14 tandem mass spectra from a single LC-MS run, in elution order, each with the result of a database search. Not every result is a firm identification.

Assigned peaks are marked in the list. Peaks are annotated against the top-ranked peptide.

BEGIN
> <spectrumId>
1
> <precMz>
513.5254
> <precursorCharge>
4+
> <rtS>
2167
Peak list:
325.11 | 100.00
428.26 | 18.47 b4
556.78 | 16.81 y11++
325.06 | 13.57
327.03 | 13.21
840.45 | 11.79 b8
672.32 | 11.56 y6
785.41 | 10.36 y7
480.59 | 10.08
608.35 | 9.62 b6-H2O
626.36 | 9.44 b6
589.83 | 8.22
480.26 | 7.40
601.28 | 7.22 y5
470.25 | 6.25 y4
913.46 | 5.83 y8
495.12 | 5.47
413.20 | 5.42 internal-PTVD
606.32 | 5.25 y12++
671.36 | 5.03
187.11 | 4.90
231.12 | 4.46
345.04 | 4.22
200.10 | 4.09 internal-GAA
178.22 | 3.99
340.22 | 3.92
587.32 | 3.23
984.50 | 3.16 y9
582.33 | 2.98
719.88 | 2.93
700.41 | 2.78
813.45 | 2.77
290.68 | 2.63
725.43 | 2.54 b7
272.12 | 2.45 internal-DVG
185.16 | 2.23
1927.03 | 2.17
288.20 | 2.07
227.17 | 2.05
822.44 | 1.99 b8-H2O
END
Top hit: RTGIPTVDVGAAQLAMHSAR 99%
Error: -0.8 ppm | Precursor neutral mass: 2050.072 Da

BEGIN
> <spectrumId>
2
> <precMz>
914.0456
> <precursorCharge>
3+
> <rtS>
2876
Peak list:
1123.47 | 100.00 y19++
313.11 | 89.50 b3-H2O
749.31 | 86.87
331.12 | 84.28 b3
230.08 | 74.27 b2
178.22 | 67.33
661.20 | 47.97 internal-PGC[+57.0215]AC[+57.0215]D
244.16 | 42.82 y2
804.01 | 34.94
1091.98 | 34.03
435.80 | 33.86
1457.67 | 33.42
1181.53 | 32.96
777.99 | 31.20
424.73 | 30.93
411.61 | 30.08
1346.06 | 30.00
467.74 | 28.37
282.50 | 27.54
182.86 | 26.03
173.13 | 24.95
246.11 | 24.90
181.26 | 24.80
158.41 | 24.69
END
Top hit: DNTYPGC[+57.0215]AC[+57.0215]DIPSHM[+15.9949]YSFSFEPK as its M+1 isotope 50%; else DNTYP[+15.9949]GC[+57.0215]AC[+57.0215]DIPSHMYSFSFEPK as its M+1 isotope 10%
Positional isomers that this scan does not fully resolve.
Precursor neutral mass: 2739.115 Da (M+1 peak)

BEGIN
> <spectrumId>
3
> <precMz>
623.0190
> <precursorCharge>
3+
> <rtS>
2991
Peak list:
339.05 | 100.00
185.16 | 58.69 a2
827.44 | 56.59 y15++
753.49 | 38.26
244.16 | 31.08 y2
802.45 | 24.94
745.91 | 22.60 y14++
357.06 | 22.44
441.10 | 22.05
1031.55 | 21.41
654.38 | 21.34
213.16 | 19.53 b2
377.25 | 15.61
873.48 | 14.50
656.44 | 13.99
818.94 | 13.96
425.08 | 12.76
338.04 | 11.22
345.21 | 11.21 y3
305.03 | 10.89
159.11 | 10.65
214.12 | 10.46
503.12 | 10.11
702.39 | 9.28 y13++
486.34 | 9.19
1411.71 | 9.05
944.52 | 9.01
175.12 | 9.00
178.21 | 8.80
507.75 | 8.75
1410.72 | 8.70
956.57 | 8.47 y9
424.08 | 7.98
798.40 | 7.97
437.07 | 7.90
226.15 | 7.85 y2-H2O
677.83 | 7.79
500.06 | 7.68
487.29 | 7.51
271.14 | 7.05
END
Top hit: VLYSSVNFKDALALTPK as its M+1 isotope 90%
Precursor neutral mass: 1866.035 Da (M+1 peak)

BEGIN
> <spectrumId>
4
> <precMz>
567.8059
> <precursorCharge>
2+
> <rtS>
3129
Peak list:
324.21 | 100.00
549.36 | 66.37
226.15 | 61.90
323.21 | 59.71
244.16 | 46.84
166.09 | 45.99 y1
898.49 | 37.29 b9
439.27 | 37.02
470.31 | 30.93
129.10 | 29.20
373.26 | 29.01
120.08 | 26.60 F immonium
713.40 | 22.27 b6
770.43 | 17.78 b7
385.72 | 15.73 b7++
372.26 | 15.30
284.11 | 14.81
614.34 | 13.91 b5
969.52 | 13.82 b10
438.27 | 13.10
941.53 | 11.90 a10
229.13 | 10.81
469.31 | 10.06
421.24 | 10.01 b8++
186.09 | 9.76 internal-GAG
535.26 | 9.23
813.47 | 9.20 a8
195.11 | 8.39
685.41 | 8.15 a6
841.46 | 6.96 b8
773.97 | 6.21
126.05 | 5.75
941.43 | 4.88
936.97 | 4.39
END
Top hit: RSWLAVGAGAF 99%
Error: -0.8 ppm | Precursor neutral mass: 1133.597 Da

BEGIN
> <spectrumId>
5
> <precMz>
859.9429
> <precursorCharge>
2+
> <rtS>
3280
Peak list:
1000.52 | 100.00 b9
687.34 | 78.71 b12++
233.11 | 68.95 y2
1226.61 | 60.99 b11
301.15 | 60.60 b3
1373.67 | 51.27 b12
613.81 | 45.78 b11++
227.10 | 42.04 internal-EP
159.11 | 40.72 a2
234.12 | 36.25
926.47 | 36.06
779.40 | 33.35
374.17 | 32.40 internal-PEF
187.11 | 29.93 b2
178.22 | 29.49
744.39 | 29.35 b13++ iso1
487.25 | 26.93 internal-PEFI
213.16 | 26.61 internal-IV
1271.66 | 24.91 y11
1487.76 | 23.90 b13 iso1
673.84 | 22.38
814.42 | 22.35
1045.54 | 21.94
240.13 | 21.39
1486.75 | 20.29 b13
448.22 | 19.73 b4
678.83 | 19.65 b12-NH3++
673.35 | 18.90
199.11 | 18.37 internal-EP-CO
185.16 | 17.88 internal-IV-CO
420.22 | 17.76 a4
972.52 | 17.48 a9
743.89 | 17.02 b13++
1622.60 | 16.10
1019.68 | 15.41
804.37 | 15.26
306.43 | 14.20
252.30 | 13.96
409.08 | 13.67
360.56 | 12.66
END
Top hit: SVNFPVRAEPEFIVD 99%
Error: +2.2 ppm | Precursor neutral mass: 1717.871 Da

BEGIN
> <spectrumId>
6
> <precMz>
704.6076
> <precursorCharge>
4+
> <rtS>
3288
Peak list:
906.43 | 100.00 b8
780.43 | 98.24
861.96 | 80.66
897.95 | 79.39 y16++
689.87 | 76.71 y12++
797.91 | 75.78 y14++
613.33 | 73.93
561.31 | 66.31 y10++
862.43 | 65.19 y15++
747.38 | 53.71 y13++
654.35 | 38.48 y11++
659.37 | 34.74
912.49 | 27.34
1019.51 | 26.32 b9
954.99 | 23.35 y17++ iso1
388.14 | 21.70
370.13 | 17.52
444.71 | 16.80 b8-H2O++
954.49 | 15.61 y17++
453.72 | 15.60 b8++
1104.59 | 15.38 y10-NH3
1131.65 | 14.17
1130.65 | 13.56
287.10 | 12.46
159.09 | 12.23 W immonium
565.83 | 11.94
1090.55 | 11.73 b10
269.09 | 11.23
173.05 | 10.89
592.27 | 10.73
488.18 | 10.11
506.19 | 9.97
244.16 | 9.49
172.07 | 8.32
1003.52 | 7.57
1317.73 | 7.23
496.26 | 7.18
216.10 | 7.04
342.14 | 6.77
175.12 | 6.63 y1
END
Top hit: LRDAGYTELAETDAWPAAGRFFTVR as its M+2 isotope 90%
Precursor neutral mass: 2814.401 Da (M+2 peak)

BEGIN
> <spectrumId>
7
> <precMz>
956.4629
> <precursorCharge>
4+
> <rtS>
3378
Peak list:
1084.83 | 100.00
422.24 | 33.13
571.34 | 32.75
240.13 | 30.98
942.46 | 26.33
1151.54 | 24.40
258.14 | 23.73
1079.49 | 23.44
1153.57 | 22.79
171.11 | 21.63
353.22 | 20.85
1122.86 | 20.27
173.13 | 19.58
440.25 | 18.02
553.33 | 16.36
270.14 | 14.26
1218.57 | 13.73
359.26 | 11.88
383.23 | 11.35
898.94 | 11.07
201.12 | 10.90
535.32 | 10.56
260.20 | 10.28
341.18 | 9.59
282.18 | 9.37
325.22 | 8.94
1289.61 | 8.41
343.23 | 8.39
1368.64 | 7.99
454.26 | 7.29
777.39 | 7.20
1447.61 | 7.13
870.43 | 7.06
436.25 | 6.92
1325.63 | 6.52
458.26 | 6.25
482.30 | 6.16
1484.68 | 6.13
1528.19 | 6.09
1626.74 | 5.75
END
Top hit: not identified
Precursor neutral mass: 3821.822 Da

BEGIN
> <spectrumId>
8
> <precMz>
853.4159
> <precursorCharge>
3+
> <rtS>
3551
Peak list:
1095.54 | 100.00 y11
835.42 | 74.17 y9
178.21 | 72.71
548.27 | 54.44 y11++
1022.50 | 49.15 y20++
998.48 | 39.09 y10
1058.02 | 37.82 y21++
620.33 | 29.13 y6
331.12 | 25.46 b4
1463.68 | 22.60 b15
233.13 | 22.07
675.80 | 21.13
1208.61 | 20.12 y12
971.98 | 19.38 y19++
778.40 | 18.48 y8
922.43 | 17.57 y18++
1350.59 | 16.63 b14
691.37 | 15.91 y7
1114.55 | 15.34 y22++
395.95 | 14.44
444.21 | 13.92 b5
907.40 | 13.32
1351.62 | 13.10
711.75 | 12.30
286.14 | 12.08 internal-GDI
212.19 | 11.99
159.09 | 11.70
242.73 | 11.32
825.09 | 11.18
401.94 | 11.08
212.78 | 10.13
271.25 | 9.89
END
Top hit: ASGDIATVANAELDLPYGSALTSSGR, carrying a sodium ion in place of a proton (+21.982 Da) at an undetermined site 40%
Precursor neutral mass: 2557.226 Da

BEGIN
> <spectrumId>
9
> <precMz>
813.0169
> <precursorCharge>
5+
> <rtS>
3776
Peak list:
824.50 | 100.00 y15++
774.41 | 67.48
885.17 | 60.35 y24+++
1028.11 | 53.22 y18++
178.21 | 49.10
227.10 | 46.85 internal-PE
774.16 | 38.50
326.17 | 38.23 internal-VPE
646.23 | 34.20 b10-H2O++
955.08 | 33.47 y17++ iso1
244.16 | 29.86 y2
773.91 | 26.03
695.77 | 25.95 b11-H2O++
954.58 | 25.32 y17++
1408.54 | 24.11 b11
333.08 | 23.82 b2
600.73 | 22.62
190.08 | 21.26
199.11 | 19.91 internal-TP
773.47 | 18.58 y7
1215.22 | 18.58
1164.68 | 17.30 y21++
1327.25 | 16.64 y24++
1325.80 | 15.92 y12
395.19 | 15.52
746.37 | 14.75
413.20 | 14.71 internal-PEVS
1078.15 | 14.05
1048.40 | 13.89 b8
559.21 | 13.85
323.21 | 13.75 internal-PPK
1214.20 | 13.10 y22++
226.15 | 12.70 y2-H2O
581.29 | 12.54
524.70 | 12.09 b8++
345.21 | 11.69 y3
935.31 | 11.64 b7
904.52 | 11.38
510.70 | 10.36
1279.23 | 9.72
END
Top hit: [+57.0215]-DC[+57.0215]GC[+57.0215]KPC[+57.0215]IC[+57.0215]TVPEVSSVFIFPPKPKDVLTITLTPK 35%
Precursor neutral mass: 4060.048 Da

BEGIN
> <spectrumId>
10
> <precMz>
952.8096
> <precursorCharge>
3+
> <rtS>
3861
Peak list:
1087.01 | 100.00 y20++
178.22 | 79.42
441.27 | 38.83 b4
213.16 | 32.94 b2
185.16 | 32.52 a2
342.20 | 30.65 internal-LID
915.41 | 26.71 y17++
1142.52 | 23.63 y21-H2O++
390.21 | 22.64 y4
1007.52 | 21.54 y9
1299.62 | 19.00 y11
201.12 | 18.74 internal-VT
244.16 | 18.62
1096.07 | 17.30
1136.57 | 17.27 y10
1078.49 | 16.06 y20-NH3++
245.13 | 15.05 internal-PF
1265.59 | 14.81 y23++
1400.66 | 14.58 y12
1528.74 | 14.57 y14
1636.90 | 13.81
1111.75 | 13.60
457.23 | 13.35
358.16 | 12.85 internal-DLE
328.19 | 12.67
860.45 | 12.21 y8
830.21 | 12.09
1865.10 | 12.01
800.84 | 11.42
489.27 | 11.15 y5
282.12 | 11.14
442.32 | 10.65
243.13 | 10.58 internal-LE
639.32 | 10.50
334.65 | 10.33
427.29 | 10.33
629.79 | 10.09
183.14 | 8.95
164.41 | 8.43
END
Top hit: VLIDLEPFVGEDGATYEFENKVTGGR as its M+1 isotope 99%
Precursor neutral mass: 2855.407 Da (M+1 peak)

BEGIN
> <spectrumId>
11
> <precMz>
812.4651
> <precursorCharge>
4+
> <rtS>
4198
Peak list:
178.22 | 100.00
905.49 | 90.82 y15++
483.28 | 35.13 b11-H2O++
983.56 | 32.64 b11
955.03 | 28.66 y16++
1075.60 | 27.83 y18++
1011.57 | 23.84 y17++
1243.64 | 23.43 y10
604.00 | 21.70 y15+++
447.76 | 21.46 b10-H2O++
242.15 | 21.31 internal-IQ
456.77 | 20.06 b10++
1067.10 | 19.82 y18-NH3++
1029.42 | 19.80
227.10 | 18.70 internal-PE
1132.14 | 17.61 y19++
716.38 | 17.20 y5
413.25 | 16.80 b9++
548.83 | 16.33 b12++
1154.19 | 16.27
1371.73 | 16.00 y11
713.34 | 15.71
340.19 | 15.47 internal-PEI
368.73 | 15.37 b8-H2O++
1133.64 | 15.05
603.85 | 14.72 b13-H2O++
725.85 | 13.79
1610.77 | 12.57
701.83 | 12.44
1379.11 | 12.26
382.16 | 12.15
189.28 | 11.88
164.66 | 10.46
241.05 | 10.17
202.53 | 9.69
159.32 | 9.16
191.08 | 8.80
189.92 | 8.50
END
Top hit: RVAVIGTGASAIQIVPEIVKDVAELHLYQR as its M+1 isotope 90%
Precursor neutral mass: 3245.831 Da (M+1 peak)

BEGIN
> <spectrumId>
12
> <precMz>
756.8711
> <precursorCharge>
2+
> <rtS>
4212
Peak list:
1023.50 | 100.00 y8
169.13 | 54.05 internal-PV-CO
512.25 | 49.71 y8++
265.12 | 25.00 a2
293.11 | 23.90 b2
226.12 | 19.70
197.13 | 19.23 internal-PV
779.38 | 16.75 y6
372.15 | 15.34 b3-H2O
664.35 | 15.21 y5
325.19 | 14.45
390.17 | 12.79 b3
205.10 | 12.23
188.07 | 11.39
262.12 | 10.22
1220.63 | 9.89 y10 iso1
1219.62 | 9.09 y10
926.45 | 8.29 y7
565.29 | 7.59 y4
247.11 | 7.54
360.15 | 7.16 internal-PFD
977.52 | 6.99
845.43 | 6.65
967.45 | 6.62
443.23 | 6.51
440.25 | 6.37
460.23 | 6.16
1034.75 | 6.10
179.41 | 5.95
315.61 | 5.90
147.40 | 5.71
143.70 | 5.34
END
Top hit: EYPVPFDVGWFR as its M+1 isotope 99%
Precursor neutral mass: 1511.728 Da (M+1 peak)

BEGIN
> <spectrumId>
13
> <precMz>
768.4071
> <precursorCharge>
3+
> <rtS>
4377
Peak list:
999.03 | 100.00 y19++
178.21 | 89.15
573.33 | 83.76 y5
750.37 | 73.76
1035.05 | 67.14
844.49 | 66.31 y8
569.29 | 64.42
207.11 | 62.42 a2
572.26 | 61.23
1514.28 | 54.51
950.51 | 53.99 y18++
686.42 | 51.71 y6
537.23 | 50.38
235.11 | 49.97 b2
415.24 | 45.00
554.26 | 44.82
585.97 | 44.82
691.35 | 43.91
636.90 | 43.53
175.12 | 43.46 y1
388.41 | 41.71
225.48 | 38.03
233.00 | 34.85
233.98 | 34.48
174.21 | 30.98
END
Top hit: SFAPDLAERAAESLSALGVELR as its M+1 isotope 90%
Precursor neutral mass: 2302.199 Da (M+1 peak)

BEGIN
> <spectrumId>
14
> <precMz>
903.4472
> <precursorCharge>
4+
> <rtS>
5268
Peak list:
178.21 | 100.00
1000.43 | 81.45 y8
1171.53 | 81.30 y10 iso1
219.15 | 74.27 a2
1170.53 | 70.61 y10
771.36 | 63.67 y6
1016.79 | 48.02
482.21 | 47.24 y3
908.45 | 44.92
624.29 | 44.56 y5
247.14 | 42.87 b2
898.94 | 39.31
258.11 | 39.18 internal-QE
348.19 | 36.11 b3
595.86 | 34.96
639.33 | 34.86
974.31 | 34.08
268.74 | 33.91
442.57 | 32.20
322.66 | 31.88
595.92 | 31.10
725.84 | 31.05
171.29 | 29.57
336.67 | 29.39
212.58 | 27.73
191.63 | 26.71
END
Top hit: FVTPWTRPLDVDAMNAAAQELLGLNDFAAFC[+57.0215]R as its M+1 isotope 55%
Precursor neutral mass: 3609.760 Da (M+1 peak)

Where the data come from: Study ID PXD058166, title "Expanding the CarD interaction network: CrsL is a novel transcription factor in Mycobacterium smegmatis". Sample origin: Mycolicibacterium smegmatis. Experimental condition: material: cells; genotype: ApeB-FLAG; treatment: anhydrotetracycline induction; dose: 10 ng/mL anhydrotetracycline; time: stationary phase (24 h); medium: Middlebrook 7H9 with 0.2% glycerol and 0.05% Tween 80; extract: anti-FLAG immunoprecipitation eluate. Proteins were digested with trypsin. The measurements used Orbitrap Fusion Lumos as the mass spectrometer and HCD for fragmentation.